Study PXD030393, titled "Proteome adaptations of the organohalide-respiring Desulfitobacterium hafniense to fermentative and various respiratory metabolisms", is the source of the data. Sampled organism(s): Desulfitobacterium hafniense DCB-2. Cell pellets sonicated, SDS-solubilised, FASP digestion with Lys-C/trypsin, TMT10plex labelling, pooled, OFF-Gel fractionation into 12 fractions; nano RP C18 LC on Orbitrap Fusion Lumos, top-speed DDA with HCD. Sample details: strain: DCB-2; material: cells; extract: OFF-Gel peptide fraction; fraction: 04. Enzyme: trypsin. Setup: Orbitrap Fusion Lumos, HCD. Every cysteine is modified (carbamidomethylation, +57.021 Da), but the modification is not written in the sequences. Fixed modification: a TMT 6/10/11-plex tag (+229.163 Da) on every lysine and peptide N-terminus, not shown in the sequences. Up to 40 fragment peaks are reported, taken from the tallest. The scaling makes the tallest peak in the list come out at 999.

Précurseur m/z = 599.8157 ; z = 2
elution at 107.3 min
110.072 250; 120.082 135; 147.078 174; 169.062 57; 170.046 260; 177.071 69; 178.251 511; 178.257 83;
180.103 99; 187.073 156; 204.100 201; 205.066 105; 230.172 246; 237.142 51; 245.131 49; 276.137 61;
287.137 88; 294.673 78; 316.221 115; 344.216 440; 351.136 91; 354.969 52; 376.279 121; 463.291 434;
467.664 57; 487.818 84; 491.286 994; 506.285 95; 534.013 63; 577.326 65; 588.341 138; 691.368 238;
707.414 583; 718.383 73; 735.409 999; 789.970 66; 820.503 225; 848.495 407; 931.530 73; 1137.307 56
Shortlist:
  NFPFLM[+15.9949]GQ 0.99
Molecular formula: C53[13C]4H84N11[15N]O14S
Share of listed intensity explained: 71%
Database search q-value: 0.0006
Specificity: one end was not made by the enzyme
Assigned peaks:
mz,ion
147.078,y_1+
204.100,y_2+
351.136,y_3+
344.216,b_1+
491.286,b_2+
588.341,b_3+
735.409,b_4+
848.495,b_5+
187.073,y_2-NH3+
287.137,y_3-CH4SO+
718.383,b_4-NH3+
931.530,b_6-CH4SO+
316.221,a_1+
463.291,a_2+
707.414,a_4+
820.503,a_5+
177.071,M[+15.9949]G-CO internal
205.066,M[+15.9949]G internal
245.131,FP internal
120.082,imm. F
230.172,tag ion